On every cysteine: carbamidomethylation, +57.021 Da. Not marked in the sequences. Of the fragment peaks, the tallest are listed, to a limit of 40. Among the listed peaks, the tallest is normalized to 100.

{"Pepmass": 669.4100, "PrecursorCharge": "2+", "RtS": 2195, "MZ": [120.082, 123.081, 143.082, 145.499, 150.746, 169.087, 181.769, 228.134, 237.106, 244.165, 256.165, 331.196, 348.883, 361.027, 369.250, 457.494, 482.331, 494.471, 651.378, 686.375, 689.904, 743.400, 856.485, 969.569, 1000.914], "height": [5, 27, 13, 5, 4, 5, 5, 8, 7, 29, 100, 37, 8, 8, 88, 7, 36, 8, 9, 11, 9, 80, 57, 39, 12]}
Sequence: (+43.01)-VLILLGGNALSPK [0.99]
PTMs: carbamylation on the N-terminus; Precursor mass error: -1.8 ppm; Explained intensity: 81%; Source protein: MAD2L1-binding protein (MAD2L1BP, Q15013); Residues: 150-162; Protein's organism: Homo sapiens; Neutral mass: 1336.805 Da; Residues whose order the peaks leave open: G7-L10, P12-K13
Peak labels: 256.165 = b2 | 369.250 = b3 | 743.400 = y8 | 856.485 = y9 | 969.569 = y10 | 331.196 = y3 | 482.331 = b4 | 244.165 = y2 | 143.082 = b1 | 686.375 = y7 | 228.134 = int(LGG)

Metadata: In terms of species, the sample is from Homo sapiens. Sample conditions: run type: fraction series; strain: HEK293; material: cells; fraction: 12. The peptides come from proteins digested with trypsin. The fragmentation method was HCD.